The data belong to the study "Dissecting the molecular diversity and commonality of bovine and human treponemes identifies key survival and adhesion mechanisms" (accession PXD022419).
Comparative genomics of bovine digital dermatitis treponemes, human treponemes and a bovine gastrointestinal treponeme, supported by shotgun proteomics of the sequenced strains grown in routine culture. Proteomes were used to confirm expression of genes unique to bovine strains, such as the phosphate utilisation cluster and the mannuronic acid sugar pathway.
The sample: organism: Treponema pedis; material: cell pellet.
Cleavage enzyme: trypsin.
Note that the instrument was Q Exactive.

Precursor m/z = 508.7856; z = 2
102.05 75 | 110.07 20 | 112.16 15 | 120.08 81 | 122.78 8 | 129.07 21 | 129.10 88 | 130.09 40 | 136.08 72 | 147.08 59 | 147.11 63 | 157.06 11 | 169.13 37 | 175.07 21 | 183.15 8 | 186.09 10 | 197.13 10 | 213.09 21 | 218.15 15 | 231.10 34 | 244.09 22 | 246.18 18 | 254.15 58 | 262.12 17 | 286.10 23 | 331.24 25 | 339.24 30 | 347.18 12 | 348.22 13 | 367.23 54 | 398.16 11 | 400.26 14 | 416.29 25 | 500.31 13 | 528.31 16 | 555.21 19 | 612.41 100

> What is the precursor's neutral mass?
Result 1015.557 Da; calc: (m/z − 1.00728) × 2.

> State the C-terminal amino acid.
Lysine (K).

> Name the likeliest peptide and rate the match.
SSETPVGIVK (0.99)

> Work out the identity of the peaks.
102.05: E immonium | 129.10: y1-H2O+ | 130.09: y1-NH3+ | 147.08: a2+ | 147.11: y1+ | 157.06: b2-H2O+ | 175.07: b2+ | 246.18: y2+ | 254.15: internal PVG | 286.10: b3-H2O+ | 348.22: y7-H2O++ | 367.23: internal PVGI | 416.29: y4+ | 612.41: y6+

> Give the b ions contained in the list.
b2.

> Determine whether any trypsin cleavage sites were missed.
Missed cleavages: none.

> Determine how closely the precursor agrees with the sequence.
Error +1.6 ppm vs. calculated m/z 508.7848.

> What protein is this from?
Precorrin-3B C(17)-methyltransferase (cobJ, S6A8D9, Treponema pedis), residues 190 to 199.